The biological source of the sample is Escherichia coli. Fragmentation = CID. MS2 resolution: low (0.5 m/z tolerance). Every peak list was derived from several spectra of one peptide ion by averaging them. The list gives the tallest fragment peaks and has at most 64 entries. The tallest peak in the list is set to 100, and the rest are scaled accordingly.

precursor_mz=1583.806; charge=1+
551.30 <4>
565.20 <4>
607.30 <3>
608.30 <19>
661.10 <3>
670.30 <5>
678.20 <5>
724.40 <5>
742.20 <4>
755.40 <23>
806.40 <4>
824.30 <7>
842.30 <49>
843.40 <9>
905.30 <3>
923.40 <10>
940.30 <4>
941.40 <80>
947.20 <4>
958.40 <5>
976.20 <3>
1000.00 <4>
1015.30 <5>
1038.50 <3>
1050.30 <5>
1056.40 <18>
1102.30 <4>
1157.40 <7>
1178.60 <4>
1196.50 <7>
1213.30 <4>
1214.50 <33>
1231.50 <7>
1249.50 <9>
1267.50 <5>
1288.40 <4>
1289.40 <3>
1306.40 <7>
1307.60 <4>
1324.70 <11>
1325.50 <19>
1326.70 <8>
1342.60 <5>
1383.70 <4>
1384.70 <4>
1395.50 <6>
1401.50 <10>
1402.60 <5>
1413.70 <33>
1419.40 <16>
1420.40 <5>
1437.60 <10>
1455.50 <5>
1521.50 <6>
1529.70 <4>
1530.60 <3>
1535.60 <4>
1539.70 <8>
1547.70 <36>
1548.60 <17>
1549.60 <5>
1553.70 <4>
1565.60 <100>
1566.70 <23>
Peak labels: 608.30: y6 | 755.40: y7 +F | 842.30: y8 +S | 941.40: y9 +V | 1056.40: y10 +D | 1214.50: y12 +GT | 1413.70: y14 +AQ | 1437.60: b15 | 923.40: y9-H2O | 1325.50: y13-NH3 | 1249.50: b13-H2O | 1419.40: b15-H2O | 1324.70: b14 or y13-H2O | 1565.60: p-H2O | 843.40: y8 isotope | 1326.70: y13-NH3 isotope | 1420.40: b15-H2O isotope
Best candidate: GLAQGTDVSFGSFGLK
Probability correct: 0.99
Other candidates: -
Modified residues: none; Formula: C71H110N18O23; Matched intensity: 61%; From protein: Large ribosomal subunit protein uL16 (rplP, P0ADY7); Location: 19-34; Organism: Escherichia coli